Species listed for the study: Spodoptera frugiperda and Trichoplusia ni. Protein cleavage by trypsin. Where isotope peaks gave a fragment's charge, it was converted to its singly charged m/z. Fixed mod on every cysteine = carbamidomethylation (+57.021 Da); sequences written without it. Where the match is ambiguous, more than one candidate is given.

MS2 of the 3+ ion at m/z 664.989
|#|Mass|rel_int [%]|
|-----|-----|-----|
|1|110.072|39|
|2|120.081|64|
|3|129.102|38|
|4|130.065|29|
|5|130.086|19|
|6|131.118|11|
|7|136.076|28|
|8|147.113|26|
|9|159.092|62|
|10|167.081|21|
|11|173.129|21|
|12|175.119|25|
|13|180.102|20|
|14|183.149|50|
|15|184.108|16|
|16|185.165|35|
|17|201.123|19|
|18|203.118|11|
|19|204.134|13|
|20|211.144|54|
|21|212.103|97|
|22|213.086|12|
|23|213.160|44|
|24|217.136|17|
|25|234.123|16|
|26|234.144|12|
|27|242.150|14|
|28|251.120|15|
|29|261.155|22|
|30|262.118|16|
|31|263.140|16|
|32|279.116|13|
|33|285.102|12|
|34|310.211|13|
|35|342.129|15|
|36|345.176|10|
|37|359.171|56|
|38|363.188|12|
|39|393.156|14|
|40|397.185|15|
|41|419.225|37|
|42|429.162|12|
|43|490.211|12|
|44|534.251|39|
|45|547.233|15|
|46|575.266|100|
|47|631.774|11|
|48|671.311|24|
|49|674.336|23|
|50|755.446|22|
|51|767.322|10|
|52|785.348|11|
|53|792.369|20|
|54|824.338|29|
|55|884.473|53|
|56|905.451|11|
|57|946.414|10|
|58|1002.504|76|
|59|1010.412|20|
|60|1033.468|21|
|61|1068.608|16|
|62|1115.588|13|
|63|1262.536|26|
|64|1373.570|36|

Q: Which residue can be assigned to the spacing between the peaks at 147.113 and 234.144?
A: The residue matching the gap of 87.031 is serine (S), residue mass 87.032.

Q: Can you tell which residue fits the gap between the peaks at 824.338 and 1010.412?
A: The gap amounts to 186.074; the matching residue is tryptophan (W) at residue mass 186.079.

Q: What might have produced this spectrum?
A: HM[Oxidation]YVYGGWVPLVPDESK - 98%

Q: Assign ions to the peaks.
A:
110.072  imm H
129.102  y1-H2O
130.086  y1-NH3
136.076  imm Y
147.113  y1
159.092  imm W
234.144  y2
285.102  b2
310.211  int VPL
342.129  int PDE
345.176  y3-H2O
363.188  y3
429.162  int PDES
547.233  b4
575.266  y5
674.336  y6
767.322  b6
824.338  b7
884.473  y8
1010.412  b8

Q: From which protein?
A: Host cell factor 1 (LOC118270951, A0A2H1WX93, Spodoptera frugiperda), residues 256 to 272; the same sequence is also encoded elsewhere (other genes: 1).